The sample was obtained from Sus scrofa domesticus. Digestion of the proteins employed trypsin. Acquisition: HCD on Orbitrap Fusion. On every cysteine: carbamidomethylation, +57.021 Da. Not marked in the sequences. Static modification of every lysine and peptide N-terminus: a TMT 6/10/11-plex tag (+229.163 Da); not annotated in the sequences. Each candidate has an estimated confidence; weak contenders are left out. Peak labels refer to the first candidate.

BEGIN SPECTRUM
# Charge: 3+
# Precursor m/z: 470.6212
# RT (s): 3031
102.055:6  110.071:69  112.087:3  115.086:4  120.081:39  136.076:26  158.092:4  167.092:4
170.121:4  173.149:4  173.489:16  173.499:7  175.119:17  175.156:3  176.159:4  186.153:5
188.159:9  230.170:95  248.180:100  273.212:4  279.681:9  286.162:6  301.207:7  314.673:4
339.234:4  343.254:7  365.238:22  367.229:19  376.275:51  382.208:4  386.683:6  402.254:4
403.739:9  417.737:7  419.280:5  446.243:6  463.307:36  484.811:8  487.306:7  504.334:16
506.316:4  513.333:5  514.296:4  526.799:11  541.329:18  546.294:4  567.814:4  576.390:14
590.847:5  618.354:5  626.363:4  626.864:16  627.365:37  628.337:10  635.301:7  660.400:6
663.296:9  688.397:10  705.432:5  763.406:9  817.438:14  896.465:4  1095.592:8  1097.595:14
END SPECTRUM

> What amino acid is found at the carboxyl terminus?
K = lysine.

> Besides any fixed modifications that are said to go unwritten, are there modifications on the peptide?
None.

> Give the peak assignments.
y1 +K at 376.275; y2 +S at 463.307; y3 +I at 576.390; b1 +A at 301.207; b2 +T at 402.254; b3(2+) +R at 279.681; b5(2+) +FE at 417.737; b3-NH3 at 541.329; b4-NH3 at 688.397; b5-NH3 at 817.438; a1 at 273.212; prec(2+) at 705.432; Imm-E at 102.055; Imm-R-NH3 at 112.087; Imm-F at 120.081; cleaved tag at 230.170

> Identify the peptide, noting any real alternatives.
ATRFEISK
Assignment confidence: near certain, 99%
Runners-up: none found

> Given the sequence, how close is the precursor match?
Theoretical m/z = 470.6221, thus error = -1.9 ppm.

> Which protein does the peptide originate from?
Titin (A0A480SN35), residues 18752 to 18759 (other genes whose proteins hold it: 19).

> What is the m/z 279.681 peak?
The signal at m/z 279.681 corresponds to b3(2+), namely the first 3 residues (ATR), charge 2+.